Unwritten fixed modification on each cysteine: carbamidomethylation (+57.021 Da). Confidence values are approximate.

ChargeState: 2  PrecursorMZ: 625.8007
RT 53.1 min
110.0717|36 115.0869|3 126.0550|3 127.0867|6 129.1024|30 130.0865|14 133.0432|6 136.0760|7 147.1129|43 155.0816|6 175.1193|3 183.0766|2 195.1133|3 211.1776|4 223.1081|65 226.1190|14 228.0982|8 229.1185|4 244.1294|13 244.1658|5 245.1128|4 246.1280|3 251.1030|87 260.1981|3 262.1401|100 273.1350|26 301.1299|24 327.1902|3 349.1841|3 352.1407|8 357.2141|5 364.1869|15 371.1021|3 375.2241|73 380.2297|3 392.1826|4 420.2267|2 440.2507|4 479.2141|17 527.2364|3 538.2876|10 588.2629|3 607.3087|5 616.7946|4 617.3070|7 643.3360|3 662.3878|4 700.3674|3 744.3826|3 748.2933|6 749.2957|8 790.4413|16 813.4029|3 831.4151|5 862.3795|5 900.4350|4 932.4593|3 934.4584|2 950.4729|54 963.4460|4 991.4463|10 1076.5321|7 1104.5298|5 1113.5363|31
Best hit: HYCGASLISSR
Estimated probability: 0.99
Lower-ranked matches: n/a
Mods: only the fixed ones; Elemental formula: C52H83N17O17S; Calculated mass: 1249.5874 Da; Error: -0.4 ppm; Share of listed intensity explained: 25%; Bond coverage: 6 of 10; Protein: Transmembrane protease serine 11B (TMPRSS11B, Q86T26); Residues: 208-218; Protein's organism: Homo sapiens
Marked peaks:
  950.4729 y9+
  110.0717 imm. H
  1113.5363 y10+
  273.1350 a2+
  301.1299 b2+
  790.4413 y8+
  136.0760 imm. Y
  133.0432 imm. C(cam)
  662.3878 y6+
  616.7946 parent-H2O++
  175.1193 y1+
  349.1841 y3+
  932.4593 y9-H2O+

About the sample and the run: Species: Homo sapiens. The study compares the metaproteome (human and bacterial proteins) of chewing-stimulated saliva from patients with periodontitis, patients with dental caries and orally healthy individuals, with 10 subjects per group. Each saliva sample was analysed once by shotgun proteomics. Sample conditions: material: stimulated saliva; extract: LysC and trypsin digest; method: nano-LC C18 reversed phase, Q Exactive HF, top12 DDA HCD. Digestion enzyme: trypsin. Fragmentation technique: HCD.